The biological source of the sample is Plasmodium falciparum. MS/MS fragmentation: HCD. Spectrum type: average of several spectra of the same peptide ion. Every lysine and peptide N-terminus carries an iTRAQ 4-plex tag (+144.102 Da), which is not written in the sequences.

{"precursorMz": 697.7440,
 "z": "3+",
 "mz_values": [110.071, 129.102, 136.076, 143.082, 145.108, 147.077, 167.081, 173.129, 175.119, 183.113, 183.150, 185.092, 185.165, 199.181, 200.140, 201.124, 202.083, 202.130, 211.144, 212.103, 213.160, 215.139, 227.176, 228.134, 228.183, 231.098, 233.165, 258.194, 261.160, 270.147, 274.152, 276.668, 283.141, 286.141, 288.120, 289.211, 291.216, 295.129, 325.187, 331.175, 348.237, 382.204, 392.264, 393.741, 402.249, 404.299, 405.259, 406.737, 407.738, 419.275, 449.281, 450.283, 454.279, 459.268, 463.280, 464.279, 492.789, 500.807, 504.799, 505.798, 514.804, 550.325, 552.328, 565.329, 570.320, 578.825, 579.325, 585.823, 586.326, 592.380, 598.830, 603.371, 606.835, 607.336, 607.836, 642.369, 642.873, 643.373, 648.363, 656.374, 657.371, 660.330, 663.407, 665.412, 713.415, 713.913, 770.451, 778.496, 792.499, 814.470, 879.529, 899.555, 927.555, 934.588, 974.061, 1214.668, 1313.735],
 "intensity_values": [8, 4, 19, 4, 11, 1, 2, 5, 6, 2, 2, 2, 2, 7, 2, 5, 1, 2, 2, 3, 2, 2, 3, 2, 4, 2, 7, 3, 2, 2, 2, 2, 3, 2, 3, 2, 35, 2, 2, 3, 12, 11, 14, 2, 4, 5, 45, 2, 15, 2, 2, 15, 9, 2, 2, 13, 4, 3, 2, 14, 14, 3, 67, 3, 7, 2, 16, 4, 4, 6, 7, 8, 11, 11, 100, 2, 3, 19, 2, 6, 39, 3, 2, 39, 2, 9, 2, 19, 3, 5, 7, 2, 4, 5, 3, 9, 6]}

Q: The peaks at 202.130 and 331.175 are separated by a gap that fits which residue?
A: The separation is 129.045, consistent with glutamate (E) at residue mass 129.043.

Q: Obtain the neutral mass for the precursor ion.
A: 2090.210 Da, i.e. (m/z − 1.00728) × 3.

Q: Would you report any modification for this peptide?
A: No modification to report.

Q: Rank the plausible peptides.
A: {"GEKPNLTEGVIIFGGK": "99%"}

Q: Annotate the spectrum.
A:
m/z 291.22: y1
m/z 348.24: y2
m/z 405.26: y3
m/z 552.33: y4
m/z 276.67: y4 2+
m/z 665.41: y5
m/z 778.50: y6
m/z 934.59: y8
m/z 202.13: b1
m/z 331.18: b2
m/z 603.37: b3
m/z 814.47: b5
m/z 407.74: b5 2+
m/z 927.56: b6
m/z 464.28: b6 2+
m/z 514.80: b7 2+
m/z 579.33: b8 2+
m/z 1214.67: b9
m/z 607.84: b9 2+
m/z 1313.74: b10
m/z 657.37: b10 2+
m/z 713.91: b11 2+
m/z 770.45: b12 2+
m/z 505.80: b7-H2O 2+
m/z 570.32: b8-H2O 2+
m/z 598.83: b9-H2O 2+
m/z 899.56: a6
m/z 185.17: int(VI-CO)
m/z 199.18: int(II-CO)
m/z 200.14: int(NL-CO)
m/z 212.10: int(PN)
m/z 213.16: int(VI)
m/z 215.14: int(LT)
m/z 227.18: int(II)
m/z 228.13: int(NL)
m/z 231.10: int(TE)
m/z 233.17: int(IF-CO)
m/z 261.16: int(IF)
m/z 286.14: int(EGV)
m/z 288.12: int(TEG)
m/z 325.19: int(PNL)
m/z 402.25: int(EK)
m/z 145.11: cleaved tag